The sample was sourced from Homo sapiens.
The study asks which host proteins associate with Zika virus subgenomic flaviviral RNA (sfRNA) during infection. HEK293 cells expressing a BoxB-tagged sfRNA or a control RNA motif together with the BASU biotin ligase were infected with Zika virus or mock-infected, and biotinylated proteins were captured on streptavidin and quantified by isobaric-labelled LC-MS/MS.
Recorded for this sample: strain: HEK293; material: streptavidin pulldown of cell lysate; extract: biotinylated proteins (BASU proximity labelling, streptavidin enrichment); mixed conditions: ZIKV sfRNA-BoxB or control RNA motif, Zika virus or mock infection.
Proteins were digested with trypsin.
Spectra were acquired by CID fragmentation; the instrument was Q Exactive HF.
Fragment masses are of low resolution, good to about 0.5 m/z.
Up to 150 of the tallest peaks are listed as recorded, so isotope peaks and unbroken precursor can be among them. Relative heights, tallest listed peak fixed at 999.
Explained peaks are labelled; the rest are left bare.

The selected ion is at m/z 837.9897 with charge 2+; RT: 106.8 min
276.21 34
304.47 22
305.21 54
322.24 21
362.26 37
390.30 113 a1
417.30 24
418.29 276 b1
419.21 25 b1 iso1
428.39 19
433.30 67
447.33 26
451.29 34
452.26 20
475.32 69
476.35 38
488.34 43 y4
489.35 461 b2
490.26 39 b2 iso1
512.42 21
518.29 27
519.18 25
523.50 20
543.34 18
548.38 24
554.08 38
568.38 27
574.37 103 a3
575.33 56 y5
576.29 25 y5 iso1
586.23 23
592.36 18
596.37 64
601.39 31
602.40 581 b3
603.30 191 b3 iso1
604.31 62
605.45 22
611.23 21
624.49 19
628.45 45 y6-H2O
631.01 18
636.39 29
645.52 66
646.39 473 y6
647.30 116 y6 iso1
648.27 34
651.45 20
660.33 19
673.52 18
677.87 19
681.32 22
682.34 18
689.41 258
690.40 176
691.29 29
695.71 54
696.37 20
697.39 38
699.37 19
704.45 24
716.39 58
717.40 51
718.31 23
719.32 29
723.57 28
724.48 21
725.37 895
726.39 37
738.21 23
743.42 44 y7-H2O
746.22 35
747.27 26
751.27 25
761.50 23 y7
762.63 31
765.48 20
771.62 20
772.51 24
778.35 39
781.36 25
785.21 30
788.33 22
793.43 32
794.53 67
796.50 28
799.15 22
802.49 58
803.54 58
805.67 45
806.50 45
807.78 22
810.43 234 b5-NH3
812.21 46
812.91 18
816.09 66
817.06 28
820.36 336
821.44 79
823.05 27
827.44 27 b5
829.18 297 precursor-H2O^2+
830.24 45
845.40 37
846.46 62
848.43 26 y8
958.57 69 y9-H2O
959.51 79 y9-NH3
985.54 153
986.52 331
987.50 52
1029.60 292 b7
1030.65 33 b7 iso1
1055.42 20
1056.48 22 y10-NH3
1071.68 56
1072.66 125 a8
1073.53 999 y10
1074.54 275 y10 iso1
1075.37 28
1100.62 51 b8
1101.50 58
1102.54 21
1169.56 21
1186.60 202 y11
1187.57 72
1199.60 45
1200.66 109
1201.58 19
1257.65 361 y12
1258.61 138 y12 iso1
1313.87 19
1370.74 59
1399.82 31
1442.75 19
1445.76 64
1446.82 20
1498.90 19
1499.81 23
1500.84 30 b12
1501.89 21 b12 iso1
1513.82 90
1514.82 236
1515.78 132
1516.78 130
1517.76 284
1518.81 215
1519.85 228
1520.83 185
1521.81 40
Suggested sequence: [TMTpro]-LALPQSDASLLSR, probability 99%
Modifications: a TMTpro tag on the N-terminus
Molecular formula: C67[13C]7H128N18[15N]2O23
Calculated monoisotopic mass: 1673.9637 Da
Bonds covered: 9 of 12
Measured neutral mass: 1673.965 Da